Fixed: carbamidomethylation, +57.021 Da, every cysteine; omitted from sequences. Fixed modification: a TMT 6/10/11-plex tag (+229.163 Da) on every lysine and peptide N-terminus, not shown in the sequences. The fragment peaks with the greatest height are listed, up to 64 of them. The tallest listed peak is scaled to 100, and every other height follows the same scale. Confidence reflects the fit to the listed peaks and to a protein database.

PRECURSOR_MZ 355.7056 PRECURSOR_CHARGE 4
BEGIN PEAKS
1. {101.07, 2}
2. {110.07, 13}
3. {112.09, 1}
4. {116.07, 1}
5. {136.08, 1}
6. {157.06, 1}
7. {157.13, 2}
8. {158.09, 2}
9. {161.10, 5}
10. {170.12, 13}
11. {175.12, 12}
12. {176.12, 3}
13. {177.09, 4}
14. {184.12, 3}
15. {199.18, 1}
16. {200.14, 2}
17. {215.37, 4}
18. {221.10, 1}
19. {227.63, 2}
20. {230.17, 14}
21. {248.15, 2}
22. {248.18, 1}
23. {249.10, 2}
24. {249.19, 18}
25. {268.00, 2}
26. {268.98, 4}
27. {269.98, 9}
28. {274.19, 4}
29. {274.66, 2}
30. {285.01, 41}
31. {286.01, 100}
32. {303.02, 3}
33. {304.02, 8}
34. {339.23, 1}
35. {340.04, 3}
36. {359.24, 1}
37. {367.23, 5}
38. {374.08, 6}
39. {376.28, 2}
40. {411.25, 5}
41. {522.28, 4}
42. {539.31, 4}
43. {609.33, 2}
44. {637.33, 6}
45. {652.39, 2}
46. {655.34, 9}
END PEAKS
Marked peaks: y1 +R (175.12); y2 +V (274.19); y3 +H (411.25); y4 +Q (539.31); y5 +I (652.39); b1 +H (367.23); b1(2+) (184.12); b2(2+) +S (227.63); b4 +SN (655.34); y1-NH3 (158.09); y4-NH3 (522.28); b4-H2O (637.33); a1 (339.23); imm(Q) (101.07); imm(H) (110.07); imm(R-NH3) (112.09); cleaved tag (230.17)
Best hit: HSSNLIQHVR (confident, 99%)
Modifications: only the fixed ones | Monoisotopic mass: 1418.7945 Da | Intensity explained: 26% | Bond coverage: 8 of 9 | Species: Homo sapiens | Observed mass: 1418.793 Da | Order not fixed by the main ion series: S3-N4

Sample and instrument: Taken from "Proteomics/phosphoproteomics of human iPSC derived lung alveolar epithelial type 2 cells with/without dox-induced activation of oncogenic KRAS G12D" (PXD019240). Species sampled: Homo sapiens. Conditions of this sample: strain: iPSC line with NKX2-1 GFP and SFTPC tdTomato reporters; material: iPSC-derived alveolar epithelial type 2 cells; genotype: doxycycline-inducible KRAS G12D in AAVS1; extract: whole proteome; tmt mix: doxycycline vs vehicle. enzyme=trypsin. Spectra from Q Exactive HF-X. Fragments with a clear isotope pattern were recalculated as singly charged ions.